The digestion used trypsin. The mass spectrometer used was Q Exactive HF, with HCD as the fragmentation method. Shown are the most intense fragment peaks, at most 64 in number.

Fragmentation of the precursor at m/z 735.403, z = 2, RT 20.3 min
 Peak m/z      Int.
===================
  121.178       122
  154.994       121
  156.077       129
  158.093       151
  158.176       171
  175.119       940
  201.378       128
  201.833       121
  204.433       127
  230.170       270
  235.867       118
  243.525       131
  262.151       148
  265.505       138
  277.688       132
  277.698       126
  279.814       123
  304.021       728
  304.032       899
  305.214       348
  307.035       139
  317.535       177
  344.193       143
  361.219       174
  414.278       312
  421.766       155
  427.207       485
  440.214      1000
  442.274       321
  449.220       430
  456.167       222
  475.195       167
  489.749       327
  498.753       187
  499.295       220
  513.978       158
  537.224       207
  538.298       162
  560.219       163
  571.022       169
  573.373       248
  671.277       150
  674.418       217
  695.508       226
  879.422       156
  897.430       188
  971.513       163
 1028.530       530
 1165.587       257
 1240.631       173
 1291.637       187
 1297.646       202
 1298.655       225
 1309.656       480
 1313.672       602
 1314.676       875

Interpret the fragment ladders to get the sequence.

The precursor at m/z 735.403 with charge 2+ has a neutral mass of 1468.791 Da.

y series from the C-terminal end, starting value H2O + H+ (19.018):
y1 175.119: +156.101 = R
y2 262.151: +87.032 = S
y3 361.219: +99.068 = V
y5 573.373: +212.154 = a gap that could be L/I + V
y6 674.418: +101.045 = T
y8 971.513: +297.095 = a gap that could be C(+57.02) + H
y9 1028.530: +57.017 = G
Delta mass, final y ion to intact peptide (MH+): 441.27 = H with the terminal +304.21

b series | from N-terminus | start H+ (1.007):
b1 442.274: +441.267 = H with the terminal +304.21
b2 499.295: +57.021 = G
b ion 897.430: +398.135 = a gap (residues unknown)

Together the steps give (tmtpro)-HG[gap 297.095]T[gap 212.154]VSR, with each open stretch written as its mass.

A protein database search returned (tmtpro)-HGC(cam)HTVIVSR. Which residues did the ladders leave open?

C(cam)H weighs 297.090, for the gap of 297.095.
VI weighs 212.152, for the gap of 212.154.
Calculated mass 1468.789 Da; observed 1468.791 Da.

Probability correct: 0.99
Annotated peaks: 175.119 = y1 +R | 262.151 = y2 +S | 361.219 = y3 +V | 573.373 = y5 +VI | 674.418 = y6 +T | 971.513 = y8 +C(cam)H | 1028.530 = y9 +G | 442.274 = b1 +(tmtpro)-H | 499.295 = b2 +G | 897.430 = b5 +C(cam)HT | 449.220 = b5++ | 498.753 = b6++ +V | 158.093 = y1-NH3 | 344.193 = y3-NH3 | 879.422 = b5-H2O | 440.214 = b5-H2O++ | 489.749 = b6-H2O++ | 414.278 = a1 | 456.167 = int(GC(cam)HT) | 305.214 = cleaved tag